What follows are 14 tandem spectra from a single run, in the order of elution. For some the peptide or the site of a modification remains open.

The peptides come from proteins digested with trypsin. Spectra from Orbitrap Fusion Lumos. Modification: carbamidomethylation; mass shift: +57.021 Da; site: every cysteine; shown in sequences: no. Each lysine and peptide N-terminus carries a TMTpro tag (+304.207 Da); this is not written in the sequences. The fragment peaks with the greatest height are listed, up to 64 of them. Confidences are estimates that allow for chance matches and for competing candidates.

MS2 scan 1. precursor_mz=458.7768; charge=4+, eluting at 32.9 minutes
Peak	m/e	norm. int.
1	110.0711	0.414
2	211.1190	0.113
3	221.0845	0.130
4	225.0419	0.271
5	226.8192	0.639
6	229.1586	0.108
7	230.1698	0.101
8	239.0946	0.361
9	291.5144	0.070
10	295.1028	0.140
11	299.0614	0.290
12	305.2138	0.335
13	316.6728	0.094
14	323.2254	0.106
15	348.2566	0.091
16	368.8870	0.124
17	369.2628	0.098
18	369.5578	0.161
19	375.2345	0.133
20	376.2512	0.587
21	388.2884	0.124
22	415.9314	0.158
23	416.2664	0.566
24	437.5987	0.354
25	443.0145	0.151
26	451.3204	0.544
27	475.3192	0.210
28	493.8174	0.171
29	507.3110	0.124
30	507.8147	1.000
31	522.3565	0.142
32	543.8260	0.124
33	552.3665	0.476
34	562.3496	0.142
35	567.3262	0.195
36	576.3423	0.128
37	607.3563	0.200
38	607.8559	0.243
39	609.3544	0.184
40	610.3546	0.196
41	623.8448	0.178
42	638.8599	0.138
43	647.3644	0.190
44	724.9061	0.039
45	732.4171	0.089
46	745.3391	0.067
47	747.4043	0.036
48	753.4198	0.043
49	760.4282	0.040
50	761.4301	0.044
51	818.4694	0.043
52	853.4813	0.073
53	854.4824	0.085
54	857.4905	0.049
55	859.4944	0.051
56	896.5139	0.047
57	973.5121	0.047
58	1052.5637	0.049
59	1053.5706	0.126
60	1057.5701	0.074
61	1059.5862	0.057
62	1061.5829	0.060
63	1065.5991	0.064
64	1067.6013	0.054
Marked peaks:
* 451.3204 = y1
* 552.3665 = y2
* 818.4694 = y4
* 369.2628 = b1^2+
* 507.8147 = b3^2+
* 576.3423 = b4^2+
* 110.0711 = Imm-H
* 305.2138 = cleaved tag
Peptide: KYNHETK
Probability: 0.80
Close rivals: something else (0.20)

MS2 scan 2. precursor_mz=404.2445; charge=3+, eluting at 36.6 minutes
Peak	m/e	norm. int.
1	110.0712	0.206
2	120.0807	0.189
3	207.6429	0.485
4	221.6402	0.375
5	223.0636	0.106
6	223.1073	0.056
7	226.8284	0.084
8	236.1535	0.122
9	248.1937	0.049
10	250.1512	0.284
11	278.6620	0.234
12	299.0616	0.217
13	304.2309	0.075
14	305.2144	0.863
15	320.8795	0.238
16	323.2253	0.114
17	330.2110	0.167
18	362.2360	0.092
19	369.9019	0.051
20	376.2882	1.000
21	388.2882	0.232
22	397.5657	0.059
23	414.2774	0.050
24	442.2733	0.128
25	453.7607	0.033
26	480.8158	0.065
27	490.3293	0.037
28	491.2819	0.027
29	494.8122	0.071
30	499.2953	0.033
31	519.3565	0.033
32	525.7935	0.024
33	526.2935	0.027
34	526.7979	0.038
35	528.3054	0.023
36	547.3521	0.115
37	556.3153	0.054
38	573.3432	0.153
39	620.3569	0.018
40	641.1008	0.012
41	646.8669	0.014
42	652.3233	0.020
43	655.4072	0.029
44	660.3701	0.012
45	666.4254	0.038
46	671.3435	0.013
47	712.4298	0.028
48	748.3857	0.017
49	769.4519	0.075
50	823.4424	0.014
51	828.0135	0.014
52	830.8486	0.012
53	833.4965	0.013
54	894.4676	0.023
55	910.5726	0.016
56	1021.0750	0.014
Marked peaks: -
Peptide: not identified

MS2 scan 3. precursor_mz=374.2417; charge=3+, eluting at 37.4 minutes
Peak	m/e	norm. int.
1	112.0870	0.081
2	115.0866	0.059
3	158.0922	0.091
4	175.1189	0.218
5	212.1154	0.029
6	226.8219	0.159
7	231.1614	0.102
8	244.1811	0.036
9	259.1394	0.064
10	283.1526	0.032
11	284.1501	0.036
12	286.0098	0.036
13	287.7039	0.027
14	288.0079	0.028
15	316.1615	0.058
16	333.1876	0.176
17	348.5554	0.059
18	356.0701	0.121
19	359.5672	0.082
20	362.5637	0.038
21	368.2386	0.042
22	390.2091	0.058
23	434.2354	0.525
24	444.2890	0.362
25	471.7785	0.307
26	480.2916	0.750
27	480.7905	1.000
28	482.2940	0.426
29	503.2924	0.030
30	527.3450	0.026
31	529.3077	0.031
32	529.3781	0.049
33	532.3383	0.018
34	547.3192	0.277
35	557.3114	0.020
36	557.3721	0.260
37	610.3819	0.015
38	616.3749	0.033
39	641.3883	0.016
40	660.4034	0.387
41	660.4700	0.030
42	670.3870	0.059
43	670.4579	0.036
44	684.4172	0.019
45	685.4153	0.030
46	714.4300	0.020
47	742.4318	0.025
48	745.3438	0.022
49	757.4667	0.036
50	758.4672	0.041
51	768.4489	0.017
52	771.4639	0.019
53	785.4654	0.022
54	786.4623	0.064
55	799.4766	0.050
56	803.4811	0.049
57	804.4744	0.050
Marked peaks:
* 175.1189 = y1
* 333.1876 = y3
* 434.2354 = y4
* 547.3192 = y5
* 660.4034 = y6
* 231.1614 = b1^2+
* 287.7039 = b2^2+
* 158.0922 = y1-17
* 259.1394 = y2-17
* 316.1615 = y3-17
* 529.3077 = y5-18
* 557.3721 = b2-17
* 670.4579 = b3-17
* 368.2386 = parent-18^3+
* 112.0870 = Imm-R-17
Peptide: RLLTGTR
Probability: 0.90
Calculated monoisotopic mass: 1119.7049 Da
Matched intensity: 35%
Cleavages seen: 5 of 6

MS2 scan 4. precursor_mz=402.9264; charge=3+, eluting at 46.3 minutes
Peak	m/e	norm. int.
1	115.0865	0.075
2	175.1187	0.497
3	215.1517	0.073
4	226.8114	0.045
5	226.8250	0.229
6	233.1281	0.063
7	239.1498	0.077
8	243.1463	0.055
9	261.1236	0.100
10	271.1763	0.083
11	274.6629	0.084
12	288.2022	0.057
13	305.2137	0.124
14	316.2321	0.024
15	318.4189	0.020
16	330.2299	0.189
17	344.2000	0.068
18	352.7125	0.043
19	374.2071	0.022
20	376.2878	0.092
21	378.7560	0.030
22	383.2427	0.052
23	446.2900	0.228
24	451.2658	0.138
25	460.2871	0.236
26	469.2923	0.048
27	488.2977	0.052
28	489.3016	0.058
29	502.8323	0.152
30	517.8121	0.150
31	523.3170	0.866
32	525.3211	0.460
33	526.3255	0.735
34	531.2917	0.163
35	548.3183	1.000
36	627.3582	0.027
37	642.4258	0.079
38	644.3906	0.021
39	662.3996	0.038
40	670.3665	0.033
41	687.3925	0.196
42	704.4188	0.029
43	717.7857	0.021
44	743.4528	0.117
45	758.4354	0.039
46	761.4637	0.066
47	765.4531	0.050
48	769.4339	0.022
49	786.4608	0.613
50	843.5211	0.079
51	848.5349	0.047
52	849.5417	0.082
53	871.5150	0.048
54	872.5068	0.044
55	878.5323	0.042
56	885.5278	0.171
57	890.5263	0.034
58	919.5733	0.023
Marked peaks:
* 175.1187 = y1
* 288.2022 = y2
* 451.2658 = y3
* 548.3183 = y4
* 274.6629 = y4^2+
* 704.4188 = y5
* 352.7125 = y5^2+
* 330.2299 = b3^2+
* 378.7560 = b4^2+
* 919.5733 = b5
* 460.2871 = b5^2+
* 271.1763 = y2-17
* 531.2917 = y4-17
* 687.3925 = y5-17
* 344.2000 = y5-17^2+
* 786.4608 = y6-17
* 642.4258 = b3-17
* 376.2878 = a1
* 233.1281 = int. PY-28
* 261.1236 = int. PY
* 374.2071 = int. PYI
* 305.2137 = cleaved tag
Peptide: VVRPYIR
Probability: 0.85
Close rivals: something else (0.15)
Calculated monoisotopic mass: 1205.7569 Da
Matched intensity: 47%
Cleavages seen: 5 of 6

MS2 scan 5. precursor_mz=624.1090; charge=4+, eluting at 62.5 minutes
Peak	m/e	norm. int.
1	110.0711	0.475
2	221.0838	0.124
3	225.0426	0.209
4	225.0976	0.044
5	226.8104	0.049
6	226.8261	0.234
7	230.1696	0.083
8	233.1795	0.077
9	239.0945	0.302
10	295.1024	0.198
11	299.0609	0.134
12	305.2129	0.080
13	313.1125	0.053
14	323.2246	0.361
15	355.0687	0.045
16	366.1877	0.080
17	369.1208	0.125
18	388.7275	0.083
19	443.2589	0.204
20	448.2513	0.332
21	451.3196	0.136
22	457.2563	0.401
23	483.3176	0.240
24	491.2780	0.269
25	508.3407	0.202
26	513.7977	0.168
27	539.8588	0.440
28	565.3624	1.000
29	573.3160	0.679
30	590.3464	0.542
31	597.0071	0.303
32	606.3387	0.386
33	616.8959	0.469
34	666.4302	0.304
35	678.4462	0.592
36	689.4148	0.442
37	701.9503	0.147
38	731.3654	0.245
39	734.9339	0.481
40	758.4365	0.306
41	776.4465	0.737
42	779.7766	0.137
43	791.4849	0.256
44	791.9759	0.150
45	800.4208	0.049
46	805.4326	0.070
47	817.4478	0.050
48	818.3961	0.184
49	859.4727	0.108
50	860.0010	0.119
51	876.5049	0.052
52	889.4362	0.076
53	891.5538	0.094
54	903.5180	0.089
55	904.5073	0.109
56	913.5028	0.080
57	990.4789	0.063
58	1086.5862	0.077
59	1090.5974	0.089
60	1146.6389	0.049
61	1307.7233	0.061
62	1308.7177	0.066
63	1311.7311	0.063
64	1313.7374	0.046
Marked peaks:
* 731.3654 = y7
* 366.1877 = y7^2+
* 818.3961 = y8
* 889.4362 = y9
* 990.4789 = y10
* 483.3176 = b3^2+
* 539.8588 = b4^2+
* 616.8959 = b6^2+
* 666.4302 = b7^2+
* 701.9503 = b8^2+
* 305.2129 = cleaved tag
Peptide: KVEIPGVATTASPSSEVGR
Probability: 0.99
Calculated monoisotopic mass: 2492.4095 Da
Matched intensity: 17%
Cleavages seen: 9 of 18

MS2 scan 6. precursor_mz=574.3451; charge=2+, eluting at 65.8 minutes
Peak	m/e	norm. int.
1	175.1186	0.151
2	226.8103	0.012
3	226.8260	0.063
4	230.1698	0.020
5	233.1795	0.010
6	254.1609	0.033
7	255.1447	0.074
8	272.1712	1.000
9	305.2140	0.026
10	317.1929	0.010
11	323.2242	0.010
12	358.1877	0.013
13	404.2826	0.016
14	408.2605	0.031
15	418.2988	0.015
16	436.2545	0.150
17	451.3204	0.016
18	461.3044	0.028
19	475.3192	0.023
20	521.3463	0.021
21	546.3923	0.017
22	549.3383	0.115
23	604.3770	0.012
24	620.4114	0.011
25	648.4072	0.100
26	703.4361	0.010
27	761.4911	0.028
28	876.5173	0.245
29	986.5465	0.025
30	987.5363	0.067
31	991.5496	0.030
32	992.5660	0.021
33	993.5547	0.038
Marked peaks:
* 175.1186 = y1
* 272.1712 = y2
* 436.2545 = b1
* 549.3383 = b2
* 648.4072 = b3
* 761.4911 = b4
* 876.5173 = b5
* 254.1609 = y2-18
* 255.1447 = y2-17
* 408.2605 = a1
* 521.3463 = a2
* 620.4114 = a3
* 305.2140 = cleaved tag
Peptide: MIVIDPR
Probability: 0.85
Close rivals: something else (0.15)
Calculated monoisotopic mass: 1146.6756 Da
Matched intensity: 81%
Cleavages seen: 6 of 6

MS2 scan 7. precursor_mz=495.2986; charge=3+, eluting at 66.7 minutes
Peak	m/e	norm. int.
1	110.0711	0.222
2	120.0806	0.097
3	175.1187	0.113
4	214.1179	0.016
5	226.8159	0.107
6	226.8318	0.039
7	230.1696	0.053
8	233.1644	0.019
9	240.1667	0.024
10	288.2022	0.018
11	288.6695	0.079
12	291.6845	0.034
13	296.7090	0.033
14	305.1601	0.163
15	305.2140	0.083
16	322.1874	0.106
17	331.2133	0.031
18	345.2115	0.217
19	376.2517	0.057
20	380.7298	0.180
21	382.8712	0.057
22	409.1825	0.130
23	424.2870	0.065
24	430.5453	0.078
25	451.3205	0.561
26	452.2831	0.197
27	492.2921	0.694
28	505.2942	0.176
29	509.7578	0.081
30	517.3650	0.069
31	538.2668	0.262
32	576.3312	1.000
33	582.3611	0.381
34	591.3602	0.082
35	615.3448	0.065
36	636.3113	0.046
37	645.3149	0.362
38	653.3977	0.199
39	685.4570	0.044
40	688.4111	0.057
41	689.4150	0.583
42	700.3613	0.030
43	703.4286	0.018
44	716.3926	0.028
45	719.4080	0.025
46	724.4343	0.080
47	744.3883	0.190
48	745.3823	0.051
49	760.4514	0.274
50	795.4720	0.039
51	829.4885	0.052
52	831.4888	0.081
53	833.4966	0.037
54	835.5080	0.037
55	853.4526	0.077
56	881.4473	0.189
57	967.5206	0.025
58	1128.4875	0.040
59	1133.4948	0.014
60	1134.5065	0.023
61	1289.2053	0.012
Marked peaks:
* 451.3205 = y1
* 582.3611 = y2
* 291.6845 = y2^2+
* 653.3977 = y3
* 724.4343 = y4
* 795.4720 = y5
* 376.2517 = b1
* 505.2942 = b2
* 576.3312 = b3
* 689.4150 = b4
* 760.4514 = b5
* 831.4888 = b6
* 214.1179 = int. AAA
* 305.2140 = cleaved tag
Peptide: AEAIAAAMK
Probability: 0.99
Calculated monoisotopic mass: 1482.8725 Da
Matched intensity: 43%
Cleavages seen: 8 of 8
Likely interfering peptide: FYEHHGVDPVGIFR, 4+, precursor 495.01. Ions: y1 175.1187, y2 322.1874, y4 492.2921, y5 591.3602, b2 615.3448, y6 688.4111, b3 744.3883, b4 881.4473

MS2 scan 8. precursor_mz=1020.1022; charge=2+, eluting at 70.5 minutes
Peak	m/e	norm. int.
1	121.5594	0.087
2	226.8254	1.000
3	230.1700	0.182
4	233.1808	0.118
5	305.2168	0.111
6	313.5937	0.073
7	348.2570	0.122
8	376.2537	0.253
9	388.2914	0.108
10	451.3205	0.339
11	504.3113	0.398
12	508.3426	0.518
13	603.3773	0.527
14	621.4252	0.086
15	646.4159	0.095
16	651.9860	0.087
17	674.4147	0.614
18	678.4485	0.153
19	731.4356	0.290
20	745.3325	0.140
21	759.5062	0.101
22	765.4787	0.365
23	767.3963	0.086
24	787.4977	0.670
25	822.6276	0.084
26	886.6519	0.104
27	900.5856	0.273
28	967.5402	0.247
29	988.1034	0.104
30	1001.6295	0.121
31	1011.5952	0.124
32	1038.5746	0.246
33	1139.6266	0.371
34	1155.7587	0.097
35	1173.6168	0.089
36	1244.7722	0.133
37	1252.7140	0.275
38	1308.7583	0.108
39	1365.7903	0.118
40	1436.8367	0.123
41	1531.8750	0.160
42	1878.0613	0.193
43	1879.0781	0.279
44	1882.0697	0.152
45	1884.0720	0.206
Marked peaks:
* 451.3205 = y1
* 508.3426 = y2
* 621.4252 = y3
* 678.4485 = y4
* 765.4787 = y5
* 967.5402 = y7
* 1038.5746 = y8
* 1139.6266 = y9
* 1252.7140 = y10
* 1365.7903 = y11
* 1436.8367 = y12
* 376.2537 = b1
* 504.3113 = b2
* 603.3773 = b3
* 674.4147 = b4
* 787.4977 = b5
* 900.5856 = b6
* 1001.6295 = b7
* 1531.8750 = b13
* 348.2570 = a1
* 759.5062 = a5
* 1011.5952 = parent-17^2+
* 305.2168 = cleaved tag
Peptide: AQVAIITASDSGIGK
Probability: 0.99
Calculated monoisotopic mass: 2038.1920 Da
Matched intensity: 62%
Cleavages seen: 13 of 14

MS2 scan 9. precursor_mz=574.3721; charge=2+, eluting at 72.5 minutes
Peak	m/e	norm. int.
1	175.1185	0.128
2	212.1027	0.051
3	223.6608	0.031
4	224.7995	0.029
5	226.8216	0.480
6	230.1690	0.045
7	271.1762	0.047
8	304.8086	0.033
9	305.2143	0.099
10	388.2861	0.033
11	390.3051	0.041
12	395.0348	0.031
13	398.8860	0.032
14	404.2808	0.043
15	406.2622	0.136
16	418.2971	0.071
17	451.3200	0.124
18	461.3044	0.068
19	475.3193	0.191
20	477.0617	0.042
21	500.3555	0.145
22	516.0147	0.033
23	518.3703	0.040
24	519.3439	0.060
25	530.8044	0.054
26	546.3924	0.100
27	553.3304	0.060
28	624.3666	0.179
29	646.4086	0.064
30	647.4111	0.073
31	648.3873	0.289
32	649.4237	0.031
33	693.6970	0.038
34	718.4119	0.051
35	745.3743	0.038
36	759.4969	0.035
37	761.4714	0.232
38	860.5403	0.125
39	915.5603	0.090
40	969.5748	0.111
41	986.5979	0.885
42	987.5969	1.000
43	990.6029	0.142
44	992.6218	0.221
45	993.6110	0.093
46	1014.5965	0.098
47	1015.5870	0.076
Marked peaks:
* 175.1185 = y1
* 500.3555 = y4
* 406.2622 = b1
* 519.3439 = b2
* 648.3873 = b3
* 761.4714 = b4
* 860.5403 = b5
* 271.1762 = y2-17
* 305.2143 = cleaved tag
Peptide: TLEIVLR
Probability: 0.85
Close rivals: something else (0.15)
Calculated monoisotopic mass: 1146.7297 Da
Matched intensity: 21%
Cleavages seen: 6 of 6

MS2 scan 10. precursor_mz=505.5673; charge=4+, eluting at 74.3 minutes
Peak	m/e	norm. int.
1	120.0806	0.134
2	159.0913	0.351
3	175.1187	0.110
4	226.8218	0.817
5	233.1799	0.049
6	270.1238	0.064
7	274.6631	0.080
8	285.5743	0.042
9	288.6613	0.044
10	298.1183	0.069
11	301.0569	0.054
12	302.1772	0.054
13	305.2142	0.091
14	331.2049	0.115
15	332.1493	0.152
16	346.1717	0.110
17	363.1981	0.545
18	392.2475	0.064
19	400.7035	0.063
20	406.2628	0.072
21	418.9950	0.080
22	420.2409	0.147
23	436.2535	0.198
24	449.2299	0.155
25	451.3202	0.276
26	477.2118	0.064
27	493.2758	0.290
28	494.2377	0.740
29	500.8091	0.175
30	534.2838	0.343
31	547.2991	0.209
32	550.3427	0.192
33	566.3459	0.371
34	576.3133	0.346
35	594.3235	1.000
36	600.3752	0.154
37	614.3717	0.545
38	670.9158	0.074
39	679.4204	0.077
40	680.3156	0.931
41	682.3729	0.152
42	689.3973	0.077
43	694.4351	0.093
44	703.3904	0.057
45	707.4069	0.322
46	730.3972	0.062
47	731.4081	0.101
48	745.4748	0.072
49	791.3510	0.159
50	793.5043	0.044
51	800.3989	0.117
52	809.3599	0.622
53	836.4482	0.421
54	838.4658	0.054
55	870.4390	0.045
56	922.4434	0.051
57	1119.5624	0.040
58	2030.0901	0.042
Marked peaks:
* 451.3202 = y1
* 566.3459 = y2
* 793.5043 = y11^2+
* 500.8091 = b6^2+
* 550.3427 = b7^2+
* 614.3717 = b8^2+
* 670.9158 = b9^2+
* 406.2628 = a1
* 305.2142 = cleaved tag
Peptide: ERPVLTVQLLDK
Probability: 0.99
Calculated monoisotopic mass: 2018.2385 Da
Matched intensity: 15%
Cleavages seen: 7 of 11
Likely interfering peptide: MGTIEWMSTR, 3+, precursor 505.93. Ions: y1 175.1187, y3 363.1981, b2 493.2758, y4 494.2377, b3 594.3235, y5 680.3156, b4 707.4069, y6 809.3599, b5 836.4482, y7 922.4434

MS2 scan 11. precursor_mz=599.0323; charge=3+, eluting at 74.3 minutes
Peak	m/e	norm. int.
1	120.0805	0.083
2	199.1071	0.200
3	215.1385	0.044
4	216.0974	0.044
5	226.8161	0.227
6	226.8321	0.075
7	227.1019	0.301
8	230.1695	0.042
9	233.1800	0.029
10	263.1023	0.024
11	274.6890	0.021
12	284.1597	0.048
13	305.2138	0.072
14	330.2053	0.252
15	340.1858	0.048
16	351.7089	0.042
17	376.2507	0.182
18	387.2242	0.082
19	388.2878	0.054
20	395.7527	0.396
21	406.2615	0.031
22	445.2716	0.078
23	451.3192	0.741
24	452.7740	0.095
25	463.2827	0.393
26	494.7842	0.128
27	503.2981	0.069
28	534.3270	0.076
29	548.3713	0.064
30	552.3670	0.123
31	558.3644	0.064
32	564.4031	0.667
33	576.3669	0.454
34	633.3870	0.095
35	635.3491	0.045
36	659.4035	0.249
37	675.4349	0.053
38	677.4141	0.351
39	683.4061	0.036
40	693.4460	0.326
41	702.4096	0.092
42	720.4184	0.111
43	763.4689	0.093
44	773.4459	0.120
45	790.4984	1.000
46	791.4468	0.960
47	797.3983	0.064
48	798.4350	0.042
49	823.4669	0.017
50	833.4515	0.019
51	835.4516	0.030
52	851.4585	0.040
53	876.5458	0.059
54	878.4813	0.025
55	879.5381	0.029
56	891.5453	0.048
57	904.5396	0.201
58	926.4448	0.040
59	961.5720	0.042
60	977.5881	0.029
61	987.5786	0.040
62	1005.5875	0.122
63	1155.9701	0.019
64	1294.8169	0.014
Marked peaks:
* 451.3192 = y1
* 564.4031 = y2
* 693.4460 = y3
* 790.4984 = y4
* 395.7527 = y4^2+
* 891.5453 = y5
* 376.2507 = b1
* 463.2827 = b2
* 576.3669 = b3
* 677.4141 = b4
* 904.5396 = b6
* 1005.5875 = b7
* 675.4349 = y3-18
* 445.2716 = b2-18
* 659.4035 = b4-18
* 773.4459 = b5-18
* 987.5786 = b7-18
* 548.3713 = a3
* 876.5458 = a6
* 977.5881 = a7
* 199.1071 = int. TP
* 215.1385 = int. LT
* 216.0974 = int. TN
* 227.1019 = int. PE
* 340.1858 = int. PEL
* 305.2138 = cleaved tag
Peptide: ASLTNLTPELK
Probability: 0.99
Calculated monoisotopic mass: 1794.0748 Da
Matched intensity: 65%
Cleavages seen: 9 of 10
Likely interfering peptide: TQVSMFDMTK, 3+, precursor 599.33. Ions: y2 552.3670, b3 633.3870, y3 683.4061, b4 720.4184, y4 798.4350, b5 851.4585

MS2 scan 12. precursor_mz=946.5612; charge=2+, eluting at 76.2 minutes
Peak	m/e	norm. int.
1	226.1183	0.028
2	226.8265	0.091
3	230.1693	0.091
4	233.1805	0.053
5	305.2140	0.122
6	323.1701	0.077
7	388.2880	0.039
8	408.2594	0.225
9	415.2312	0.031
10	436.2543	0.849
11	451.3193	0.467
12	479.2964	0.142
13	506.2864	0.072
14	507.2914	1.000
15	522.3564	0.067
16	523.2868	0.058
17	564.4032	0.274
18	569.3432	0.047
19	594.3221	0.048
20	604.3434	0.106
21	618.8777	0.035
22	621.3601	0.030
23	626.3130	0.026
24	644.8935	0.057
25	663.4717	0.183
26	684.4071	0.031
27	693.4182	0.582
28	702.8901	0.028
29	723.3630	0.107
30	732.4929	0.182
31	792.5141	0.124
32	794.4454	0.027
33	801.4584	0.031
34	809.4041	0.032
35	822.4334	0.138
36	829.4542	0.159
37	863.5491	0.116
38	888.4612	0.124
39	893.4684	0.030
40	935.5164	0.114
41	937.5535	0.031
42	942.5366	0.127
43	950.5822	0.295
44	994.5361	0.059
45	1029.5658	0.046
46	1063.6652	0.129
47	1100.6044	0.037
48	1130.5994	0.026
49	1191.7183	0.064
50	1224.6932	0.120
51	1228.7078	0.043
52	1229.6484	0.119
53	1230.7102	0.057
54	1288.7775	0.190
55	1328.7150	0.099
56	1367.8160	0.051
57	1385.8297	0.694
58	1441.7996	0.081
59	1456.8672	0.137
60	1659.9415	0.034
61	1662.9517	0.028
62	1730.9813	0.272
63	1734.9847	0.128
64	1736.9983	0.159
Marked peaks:
* 451.3193 = y1
* 564.4032 = y2
* 663.4717 = y3
* 792.5141 = y4
* 863.5491 = y5
* 950.5822 = y6
* 1063.6652 = y7
* 1191.7183 = y8
* 1288.7775 = y9
* 644.8935 = y9^2+
* 1385.8297 = y10
* 693.4182 = y10^2+
* 1456.8672 = y11
* 436.2543 = b1
* 507.2914 = b2
* 604.3434 = b3
* 829.4542 = b5
* 942.5366 = b6
* 1029.5658 = b7
* 1100.6044 = b8
* 1229.6484 = b9
* 1328.7150 = b10
* 1441.7996 = b11
* 1367.8160 = y10-18
* 684.4071 = y10-18^2+
* 408.2594 = a1
* 479.2964 = a2
* 801.4584 = a5
* 937.5535 = parent-18^2+
* 226.1183 = int. PQ
* 323.1701 = int. PPQ
* 523.2868 = int. PPQIS
* 594.3221 = int. PPQISA
* 626.3130 = int. PQISAE
* 305.2140 = cleaved tag
Peptide: MAPPQISAEVLK
Probability: 0.99
Calculated monoisotopic mass: 1891.1098 Da
Matched intensity: 75%
Cleavages seen: 11 of 11

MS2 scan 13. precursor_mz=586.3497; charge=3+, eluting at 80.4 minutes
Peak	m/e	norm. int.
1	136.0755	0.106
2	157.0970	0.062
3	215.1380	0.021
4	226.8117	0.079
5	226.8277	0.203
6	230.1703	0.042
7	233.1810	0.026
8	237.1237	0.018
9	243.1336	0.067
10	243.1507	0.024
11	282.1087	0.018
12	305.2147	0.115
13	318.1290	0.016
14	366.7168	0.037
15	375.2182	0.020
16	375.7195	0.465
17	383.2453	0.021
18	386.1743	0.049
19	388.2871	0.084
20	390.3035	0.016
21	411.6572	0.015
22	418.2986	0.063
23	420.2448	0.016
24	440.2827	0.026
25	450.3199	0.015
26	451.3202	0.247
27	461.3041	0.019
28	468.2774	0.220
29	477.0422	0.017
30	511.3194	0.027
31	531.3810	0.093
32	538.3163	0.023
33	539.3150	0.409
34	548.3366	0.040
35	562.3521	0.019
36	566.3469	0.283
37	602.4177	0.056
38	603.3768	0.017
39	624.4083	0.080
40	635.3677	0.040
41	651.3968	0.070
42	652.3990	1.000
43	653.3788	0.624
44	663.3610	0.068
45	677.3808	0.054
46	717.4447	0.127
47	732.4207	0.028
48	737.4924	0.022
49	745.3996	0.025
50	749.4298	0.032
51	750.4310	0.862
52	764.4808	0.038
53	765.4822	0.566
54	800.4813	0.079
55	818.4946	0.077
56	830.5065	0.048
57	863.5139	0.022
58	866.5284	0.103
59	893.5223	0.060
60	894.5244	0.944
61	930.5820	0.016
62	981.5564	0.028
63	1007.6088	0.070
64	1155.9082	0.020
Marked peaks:
* 451.3202 = y1
* 566.3469 = y2
* 653.3788 = y3
* 750.4310 = y4
* 375.7195 = y4^2+
* 863.5139 = y5
* 468.2774 = b1
* 539.3150 = b2
* 652.3990 = b3
* 765.4822 = b4
* 894.5244 = b5
* 1007.6088 = b6
* 548.3366 = y2-18
* 635.3677 = y3-18
* 732.4207 = y4-18
* 366.7168 = y4-18^2+
* 440.2827 = a1
* 511.3194 = a2
* 624.4083 = a3
* 737.4924 = a4
* 866.5284 = a5
* 215.1380 = int. LE-28
* 243.1336 = int. LE
* 136.0755 = Imm-Y
* 305.2147 = cleaved tag
Peptide: YALLEIPSDK
Probability: 0.99
Calculated monoisotopic mass: 1756.0268 Da
Matched intensity: 78%
Cleavages seen: 9 of 9

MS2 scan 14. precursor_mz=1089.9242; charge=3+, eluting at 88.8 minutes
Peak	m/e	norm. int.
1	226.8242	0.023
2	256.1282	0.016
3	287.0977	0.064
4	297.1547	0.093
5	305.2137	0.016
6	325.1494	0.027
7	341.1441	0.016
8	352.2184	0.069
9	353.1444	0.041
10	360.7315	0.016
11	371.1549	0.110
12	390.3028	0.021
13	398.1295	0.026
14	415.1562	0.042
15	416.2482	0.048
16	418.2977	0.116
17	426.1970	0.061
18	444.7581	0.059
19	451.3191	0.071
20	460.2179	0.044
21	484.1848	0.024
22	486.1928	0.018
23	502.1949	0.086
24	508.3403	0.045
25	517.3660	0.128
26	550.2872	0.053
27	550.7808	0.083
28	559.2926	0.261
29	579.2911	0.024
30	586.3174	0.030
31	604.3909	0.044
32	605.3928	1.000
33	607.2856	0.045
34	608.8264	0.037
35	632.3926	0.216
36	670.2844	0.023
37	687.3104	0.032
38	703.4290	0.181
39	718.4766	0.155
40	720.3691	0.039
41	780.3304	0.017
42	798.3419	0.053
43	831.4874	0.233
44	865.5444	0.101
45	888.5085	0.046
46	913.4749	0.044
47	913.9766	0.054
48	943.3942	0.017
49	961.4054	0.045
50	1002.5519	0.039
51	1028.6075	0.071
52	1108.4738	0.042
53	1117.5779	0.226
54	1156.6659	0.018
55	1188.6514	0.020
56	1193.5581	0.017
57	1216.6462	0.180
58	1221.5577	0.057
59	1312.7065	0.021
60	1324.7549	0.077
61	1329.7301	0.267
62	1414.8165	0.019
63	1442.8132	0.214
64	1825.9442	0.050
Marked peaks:
* 451.3191 = y1
* 508.3403 = y2
* 605.3928 = y3
* 718.4766 = y4
* 865.5444 = y5
* 1028.6075 = y6
* 1156.6659 = y7
* 1324.7549 = y9
* 1825.9442 = y14
* 913.4749 = y14^2+
* 418.2977 = b1
* 517.3660 = b2
* 632.3926 = b3
* 703.4290 = b4
* 831.4874 = b5
* 888.5085 = b6
* 1002.5519 = b7
* 1117.5779 = b8
* 1216.6462 = b9
* 1329.7301 = b10
* 1442.8132 = b11
* 1312.7065 = b10-17
* 390.3028 = a1
* 1188.6514 = a9
* 1414.8165 = a11
* 256.1282 = int. PGT
* 287.0977 = int. GND
* 297.1547 = int. PAQ
* 371.1549 = int. PGTD
* 415.1562 = int. QGND
* 460.2179 = int. PAQY
* 502.1949 = int. PGTDM
* 607.2856 = int. PAQYF
* 720.3691 = int. PAQYFL
* 305.2137 = cleaved tag
* 913.9766 = y14^2+ 13C
Peptide: IVDAQGNDVLIPGTDMPAQYFLPGK
Probability: 0.99
Calculated monoisotopic mass: 3266.7506 Da
Matched intensity: 77%
Cleavages seen: 19 of 24